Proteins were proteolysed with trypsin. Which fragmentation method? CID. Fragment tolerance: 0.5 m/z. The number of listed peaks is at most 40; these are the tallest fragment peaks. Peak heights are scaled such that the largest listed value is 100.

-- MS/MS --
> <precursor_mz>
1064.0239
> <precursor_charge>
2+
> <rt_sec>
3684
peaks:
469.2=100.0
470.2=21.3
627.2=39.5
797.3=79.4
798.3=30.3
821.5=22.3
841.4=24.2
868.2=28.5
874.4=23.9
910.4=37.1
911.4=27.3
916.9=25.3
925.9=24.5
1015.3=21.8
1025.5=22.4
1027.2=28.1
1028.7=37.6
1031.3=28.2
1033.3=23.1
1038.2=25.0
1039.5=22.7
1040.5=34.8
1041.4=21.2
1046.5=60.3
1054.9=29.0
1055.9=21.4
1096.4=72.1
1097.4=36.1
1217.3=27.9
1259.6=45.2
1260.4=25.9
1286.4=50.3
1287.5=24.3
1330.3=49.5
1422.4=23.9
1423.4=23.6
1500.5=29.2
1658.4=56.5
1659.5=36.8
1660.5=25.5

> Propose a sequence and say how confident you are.
NYLDAQYYGEIGIGTPPQK (confidence 99%)

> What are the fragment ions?
469.2 = y4; 470.2 = y4 isotope; 627.2 = y6; 797.3 = y8; 798.3 = y8 isotope; 868.2 = b7; 910.4 = y9; 911.4 = y9 isotope; 1031.3 = b8; 1039.5 = y10; 1054.9 = p-H2O(2+); 1096.4 = y11; 1097.4 = y11 isotope; 1217.3 = b10; 1259.6 = y12; 1260.4 = y12 isotope; 1330.3 = b11; 1422.4 = y13; 1423.4 = y13 isotope; 1500.5 = b13; 1658.4 = b15; 1659.5 = b15 isotope

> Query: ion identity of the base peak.
The peak at m/z 469.2 is the ion y4, which here means the last 4 residues (PPQK), charge 1+.

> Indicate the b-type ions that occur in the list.
b7, b8, b10, b11, b13 and b15.

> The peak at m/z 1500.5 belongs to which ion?
Ion: b13. m/z: 1500.5. Corresponds to the first 13 residues (NYLDAQYYGEIGI), charge 1+.